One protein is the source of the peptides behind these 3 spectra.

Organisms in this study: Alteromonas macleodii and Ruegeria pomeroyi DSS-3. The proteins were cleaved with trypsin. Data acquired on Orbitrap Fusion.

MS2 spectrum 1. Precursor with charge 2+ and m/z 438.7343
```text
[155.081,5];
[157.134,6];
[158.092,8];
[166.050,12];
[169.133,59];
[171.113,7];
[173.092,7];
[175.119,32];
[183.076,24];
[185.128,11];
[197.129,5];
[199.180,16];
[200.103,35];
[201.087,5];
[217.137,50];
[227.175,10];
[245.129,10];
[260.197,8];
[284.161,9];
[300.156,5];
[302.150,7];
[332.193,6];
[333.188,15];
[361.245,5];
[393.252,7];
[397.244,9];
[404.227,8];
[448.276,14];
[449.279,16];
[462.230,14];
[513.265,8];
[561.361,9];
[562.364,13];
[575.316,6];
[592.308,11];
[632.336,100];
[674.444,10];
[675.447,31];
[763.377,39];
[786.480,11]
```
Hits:
1. IMGLEASR (0.99)
Labelled peaks: 158.092 [y1-NH3+]; 171.113 [int(GL)]; 173.092 [int(EA-CO)]; 175.119 [y1+]; 183.076 [int(EA-H2O)]; 201.087 [int(EA)]; 217.137 [a2+]; 245.129 [b2+]; 300.156 [int(GLE)]; 302.150 [b3+]; 333.188 [y3+]; 462.230 [y4+]; 575.316 [y5+]; 632.336 [y6+]; 763.377 [y7+]
Probably mixed in: AQLISTIK (2+), giving 200.103 [b2+]; 260.197 [y2+]; 361.245 [y3+]; 448.276 [y4+]; 561.361 [y5+]; 674.444 [y6+]

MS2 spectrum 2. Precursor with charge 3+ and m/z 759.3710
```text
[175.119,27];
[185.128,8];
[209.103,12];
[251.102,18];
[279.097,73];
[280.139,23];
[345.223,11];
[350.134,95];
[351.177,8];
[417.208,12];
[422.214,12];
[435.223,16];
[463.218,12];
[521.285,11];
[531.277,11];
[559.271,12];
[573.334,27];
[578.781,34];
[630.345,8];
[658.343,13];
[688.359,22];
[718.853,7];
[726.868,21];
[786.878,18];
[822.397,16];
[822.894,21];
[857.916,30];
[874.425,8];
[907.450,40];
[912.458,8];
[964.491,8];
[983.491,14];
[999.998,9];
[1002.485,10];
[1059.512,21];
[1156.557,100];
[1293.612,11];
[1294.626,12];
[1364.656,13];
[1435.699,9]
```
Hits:
1. YDAIVAAHAAHPGGAADDVEVAR (0.99)
Labelled peaks: 175.119 [y1+]; 185.128 [int(AI)]; 209.103 [int(AH)]; 251.102 [a2+]; 279.097 [b2+]; 280.139 [int(AAH)]; 345.223 [y3+]; 350.134 [b3+]; 351.177 [int(AAHA)]; 435.223 [a4+]; 463.218 [b4+]; 573.334 [y5+]; 578.781 [y12++]; 688.359 [y6+]; 786.878 [y16++]; 822.397 [y17++]; 822.894 [y17++ iso1]; 857.916 [y18++]; 874.425 [y8+]; 907.450 [y19++]; 912.458 [b9+]; 983.491 [b10+]; 1002.485 [y10+]; 1059.512 [y11+]; 1156.557 [y12+]; 1293.612 [y13+]; 1294.626 [y13+ iso1]; 1364.656 [y14+]; 1435.699 [y15+]

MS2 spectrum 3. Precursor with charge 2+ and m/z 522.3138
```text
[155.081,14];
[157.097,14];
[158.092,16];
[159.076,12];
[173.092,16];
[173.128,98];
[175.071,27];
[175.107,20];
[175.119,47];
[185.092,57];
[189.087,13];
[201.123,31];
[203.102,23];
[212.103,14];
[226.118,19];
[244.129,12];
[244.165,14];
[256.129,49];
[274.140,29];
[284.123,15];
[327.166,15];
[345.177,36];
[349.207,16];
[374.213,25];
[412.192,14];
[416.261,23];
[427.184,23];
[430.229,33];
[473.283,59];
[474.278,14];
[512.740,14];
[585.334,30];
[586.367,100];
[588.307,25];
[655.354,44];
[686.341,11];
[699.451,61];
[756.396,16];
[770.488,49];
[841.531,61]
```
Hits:
1. TTAAIIVAAGR (0.99)
Labelled peaks: 155.081 [int(TA-H2O)]; 158.092 [y1-NH3+]; 173.092 [int(TA)]; 175.107 [a2+]; 175.119 [y1+]; 185.092 [b2-H2O+]; 203.102 [b2+]; 226.118 [int(TAA-H2O)]; 244.129 [int(TAA)]; 256.129 [b3-H2O+]; 274.140 [b3+]; 327.166 [b4-H2O+]; 345.177 [b4+]; 374.213 [y4+]; 473.283 [y5+]; 586.367 [y6+]; 699.451 [y7+]; 770.488 [y8+]; 841.531 [y9+]

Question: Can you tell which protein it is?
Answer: Bifunctional enzyme IspD/IspF (ispDF, Q5LRN5, Ruegeria pomeroyi).

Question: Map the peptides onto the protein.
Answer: TTAAIIVAAGR (2-12), YDAIVAAHAAHPGGAADDVEVAR (162-184), IMGLEASR (339-346).

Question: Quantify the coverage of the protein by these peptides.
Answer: 42 of the 377 residues, or 11%.